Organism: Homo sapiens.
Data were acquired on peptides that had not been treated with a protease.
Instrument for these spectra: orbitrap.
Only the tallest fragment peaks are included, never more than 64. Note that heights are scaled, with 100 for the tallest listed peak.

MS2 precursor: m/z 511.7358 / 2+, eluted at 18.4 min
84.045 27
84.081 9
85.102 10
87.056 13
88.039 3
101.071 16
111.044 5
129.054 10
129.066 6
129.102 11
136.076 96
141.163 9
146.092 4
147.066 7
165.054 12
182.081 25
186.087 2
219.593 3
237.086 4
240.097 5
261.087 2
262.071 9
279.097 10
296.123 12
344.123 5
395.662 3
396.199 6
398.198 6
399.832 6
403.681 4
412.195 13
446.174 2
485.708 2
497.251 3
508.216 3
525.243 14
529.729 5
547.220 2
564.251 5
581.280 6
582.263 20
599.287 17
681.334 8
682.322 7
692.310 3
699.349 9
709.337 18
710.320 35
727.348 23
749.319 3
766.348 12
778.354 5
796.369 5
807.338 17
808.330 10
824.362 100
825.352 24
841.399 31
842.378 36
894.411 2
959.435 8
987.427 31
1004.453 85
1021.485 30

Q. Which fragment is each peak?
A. 182.081: y1; 296.123: y2; 766.348: y6; 894.411: y7; 599.287: b5; 727.348: b6; 841.399: b7; 279.097: y2-NH3; 749.319: y6-NH3; 240.097: b2-NH3; 396.199: b3-NH3; 525.243: b4-NH3; 581.280: b5-H2O; 582.263: b5-NH3; 709.337: b6-H2O; 710.320: b6-NH3; 824.362: b7-NH3; 412.195: b7-H2O(2+); 101.071: a1; 699.349: a6; 186.087: GQ internal; 84.045: imm(E-H2O); 87.056: imm(N); 136.076: imm(Y)

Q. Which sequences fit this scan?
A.
1. QQREGQNY (confident)